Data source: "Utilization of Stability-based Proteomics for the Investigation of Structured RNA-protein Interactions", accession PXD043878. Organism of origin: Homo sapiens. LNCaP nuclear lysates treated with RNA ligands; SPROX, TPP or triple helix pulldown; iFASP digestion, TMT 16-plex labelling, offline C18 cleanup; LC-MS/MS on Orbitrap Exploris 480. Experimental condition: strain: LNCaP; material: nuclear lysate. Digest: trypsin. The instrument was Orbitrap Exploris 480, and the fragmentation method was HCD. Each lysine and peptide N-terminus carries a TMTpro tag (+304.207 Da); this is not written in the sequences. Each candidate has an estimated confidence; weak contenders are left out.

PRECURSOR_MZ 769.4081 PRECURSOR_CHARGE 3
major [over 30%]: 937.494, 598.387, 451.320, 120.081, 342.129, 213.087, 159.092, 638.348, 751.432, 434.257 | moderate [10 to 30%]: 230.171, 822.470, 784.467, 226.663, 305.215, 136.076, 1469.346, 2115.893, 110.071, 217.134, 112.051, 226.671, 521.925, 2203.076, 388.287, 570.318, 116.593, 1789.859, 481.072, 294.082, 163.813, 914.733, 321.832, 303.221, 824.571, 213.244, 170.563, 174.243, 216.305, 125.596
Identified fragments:
y1 +K	451.320
y2 +F	598.387
y3 +W	784.467
b1 +E	434.257
b3 +FG	638.348
b4 +I	751.432
b5 +A	822.470
b6 +D	937.494
y6-H2O 2+	570.318
int(DP)	213.087
int(PDE)	342.129
Imm-F	120.081
Imm-W	159.092
whole tag	305.215
Proposed peptides:
- EFGIADPDEIMWFK (confidence 0.99)
Mods: only the fixed ones | Chemical formula: C96[13C]14H162N18[15N]4O29S | Theoretical neutral mass: 2305.1950 Da | Mass error: +3.2 ppm | Intensity explained: 63% | Source protein: Peroxisomal acyl-coenzyme A oxidase 1 (ACOX1, Q15067) | Protein's organism: Homo sapiens